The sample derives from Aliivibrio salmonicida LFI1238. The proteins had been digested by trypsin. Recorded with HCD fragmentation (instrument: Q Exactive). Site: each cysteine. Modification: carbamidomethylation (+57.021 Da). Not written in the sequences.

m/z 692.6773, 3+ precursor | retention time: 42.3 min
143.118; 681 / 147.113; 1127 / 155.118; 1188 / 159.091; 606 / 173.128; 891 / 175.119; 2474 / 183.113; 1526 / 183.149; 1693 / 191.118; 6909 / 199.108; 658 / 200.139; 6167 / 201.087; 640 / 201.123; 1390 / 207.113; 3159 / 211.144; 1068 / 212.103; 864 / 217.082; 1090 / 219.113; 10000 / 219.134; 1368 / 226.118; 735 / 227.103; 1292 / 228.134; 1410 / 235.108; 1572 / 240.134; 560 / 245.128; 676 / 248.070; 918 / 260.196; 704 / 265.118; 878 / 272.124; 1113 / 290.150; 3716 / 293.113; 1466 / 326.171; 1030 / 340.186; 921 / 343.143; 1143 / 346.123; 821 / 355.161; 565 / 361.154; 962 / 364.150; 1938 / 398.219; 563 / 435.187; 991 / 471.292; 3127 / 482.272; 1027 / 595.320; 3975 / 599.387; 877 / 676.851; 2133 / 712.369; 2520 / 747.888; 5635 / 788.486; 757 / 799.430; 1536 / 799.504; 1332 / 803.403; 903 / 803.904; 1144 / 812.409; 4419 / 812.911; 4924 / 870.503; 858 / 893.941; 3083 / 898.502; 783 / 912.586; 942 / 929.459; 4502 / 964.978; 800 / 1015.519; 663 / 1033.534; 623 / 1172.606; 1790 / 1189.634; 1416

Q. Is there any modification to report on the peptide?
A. No, nothing to report.

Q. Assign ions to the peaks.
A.
m/z 175.119: y1
m/z 482.272: y8^2
m/z 1189.634: y10
m/z 595.320: y10^2
m/z 676.851: y11^2
m/z 712.369: y12^2
m/z 747.888: y13^2
m/z 812.409: y14^2
m/z 893.941: y15^2
m/z 929.459: y16^2
m/z 964.978: y17^2
m/z 219.113: b2
m/z 290.150: b3
m/z 1172.606: y10-17
m/z 803.403: y14-18^2
m/z 191.118: a2
m/z 199.108: int PE-28
m/z 201.087: int EA
m/z 207.113: int AY-28
m/z 227.103: int PE
m/z 235.108: int AY
m/z 265.118: int YE-28
m/z 272.124: int EAA
m/z 293.113: int YE
m/z 340.186: int PEL
m/z 364.150: int AYE
m/z 435.187: int AAYE
m/z 803.904: y14-18^2+i
m/z 812.911: y14^2+i

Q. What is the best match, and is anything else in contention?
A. FAAYEAAYPELAAEFTRR
Match probability: 0.99
Next best: -
Probable second peptide in the scan: NISEEFGCDIISLKPNIK (3+), giving y1 147.113, b2 228.134, y2 260.196, y4 471.292, y5 599.387, y7 799.504, y8 912.586